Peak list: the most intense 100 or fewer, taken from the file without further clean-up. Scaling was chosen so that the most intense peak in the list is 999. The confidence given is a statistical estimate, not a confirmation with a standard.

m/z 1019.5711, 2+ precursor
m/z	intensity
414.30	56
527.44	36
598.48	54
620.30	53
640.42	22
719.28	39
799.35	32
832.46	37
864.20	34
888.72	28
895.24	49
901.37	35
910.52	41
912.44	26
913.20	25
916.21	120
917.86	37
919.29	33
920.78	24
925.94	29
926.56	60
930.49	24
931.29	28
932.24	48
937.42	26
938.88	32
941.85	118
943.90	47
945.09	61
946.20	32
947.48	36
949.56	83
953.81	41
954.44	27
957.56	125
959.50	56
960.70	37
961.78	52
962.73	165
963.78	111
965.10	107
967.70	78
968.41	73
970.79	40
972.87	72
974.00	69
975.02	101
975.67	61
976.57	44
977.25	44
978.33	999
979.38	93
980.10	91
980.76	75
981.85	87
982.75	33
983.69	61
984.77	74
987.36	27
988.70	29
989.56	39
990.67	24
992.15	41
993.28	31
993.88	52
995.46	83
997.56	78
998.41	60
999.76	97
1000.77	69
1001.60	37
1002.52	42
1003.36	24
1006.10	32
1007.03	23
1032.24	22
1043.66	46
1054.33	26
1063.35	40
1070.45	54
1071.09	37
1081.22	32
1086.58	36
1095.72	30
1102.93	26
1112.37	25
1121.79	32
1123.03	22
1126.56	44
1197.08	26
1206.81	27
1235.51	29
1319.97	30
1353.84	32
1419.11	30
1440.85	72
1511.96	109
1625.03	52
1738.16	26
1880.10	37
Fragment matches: 414.30 (b2) | 527.44 (b3) | 598.48 (b4) | 832.46 (y7) | 995.46 (y8) | 1043.66 (b8) | 1126.56 (y9) | 1206.81 (b9) | 1319.97 (b10) | 1353.84 (y11) | 1419.11 (b11) | 1440.85 (y12) | 1511.96 (y13) | 1625.03 (y14) | 1738.16 (y15)
Peptide candidates: {"(tmt)-AIIASNIMYIVGQYPR": "99%"}
Mods: a TMT 6/10/11-plex tag on the N-terminus
Chemical formula: C91[13C]4H153N22[15N]O24S
Theoretical neutral mass: 2037.1284 Da
Mass error: -0.4 ppm
Share of listed intensity explained: 12%
Bonds covered: 10 of 15
Taxon: Homo sapiens
Order taken from the database: N6-I7, G12-R16

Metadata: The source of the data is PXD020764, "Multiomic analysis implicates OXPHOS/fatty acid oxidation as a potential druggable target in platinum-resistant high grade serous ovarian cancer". Organism: Homo sapiens. The sample: material: cells; health: high grade serous ovarian cancer; extract: acetyl-lysine peptide enrichment (acetylome); multiplexed conditions: cell line pairs (platinum-sensitive and resistant), carboplatin 8 h, 24 h or vehicle, plus bridge channel. Protease for the digest: trypsin. Which instrument and fragmentation? Orbitrap Fusion and CID. Expect fragment mass errors of up to 0.5 m/z.